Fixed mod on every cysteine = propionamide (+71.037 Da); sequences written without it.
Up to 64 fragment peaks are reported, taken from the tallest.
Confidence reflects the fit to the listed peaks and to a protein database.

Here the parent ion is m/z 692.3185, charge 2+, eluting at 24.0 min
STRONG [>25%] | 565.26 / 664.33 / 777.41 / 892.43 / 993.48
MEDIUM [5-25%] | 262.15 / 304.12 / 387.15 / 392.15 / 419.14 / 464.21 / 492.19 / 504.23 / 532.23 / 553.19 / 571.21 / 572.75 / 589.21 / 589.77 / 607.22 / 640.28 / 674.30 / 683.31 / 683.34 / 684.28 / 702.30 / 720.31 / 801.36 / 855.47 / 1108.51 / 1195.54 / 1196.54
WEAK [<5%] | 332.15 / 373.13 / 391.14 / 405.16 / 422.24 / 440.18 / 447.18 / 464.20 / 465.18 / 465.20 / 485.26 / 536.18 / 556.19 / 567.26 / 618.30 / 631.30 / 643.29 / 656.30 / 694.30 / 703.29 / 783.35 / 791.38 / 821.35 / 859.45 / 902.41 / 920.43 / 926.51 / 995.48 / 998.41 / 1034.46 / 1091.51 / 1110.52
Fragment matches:
y(2) +SR	262.15
y(4) +SD	464.21
y(5) +T	565.26
y(6) +V	664.33
y(7) +L	777.41
y(8) +D	892.43
y(9) +T	993.48
y(10) +D	1108.51
y(11) +S	1195.54
b(4)	391.14
b(5) +T	492.19
b(6) +D	607.22
b(7) +L	720.31
b(9) +VT	920.43
y(4)-NH3	447.18
y(11)-NH3²⁺	589.77
y(12)-NH3²⁺	640.28
b(4)-H2O	373.13
b(6)-H2O	589.21
b(7)-H2O	702.30
b(8)-H2O	801.36
b(9)-H2O	902.41
a(5)	464.20
precursor-H2O²⁺	683.31
internal TSDT	405.16
internal SDTD	419.14
y(11) iso1	1196.54
Best hit: STSDTDLVTSDSR
Certainty: confident, 99%
Elemental formula: C53H90N16O27; Theoretical neutral mass: 1382.6161 Da; Backbone bonds with an ion: 9 of 12; Species: Homo sapiens; Measured neutral mass: 1382.622 Da

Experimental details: Sample origin: Homo sapiens. Experimental condition: material: cerebral cortex; clinical group: chronic traumatic encephalopathy; extract: sarkosyl-insoluble fraction. The digesting enzyme was trypsin. The instrument was timsTOF Pro.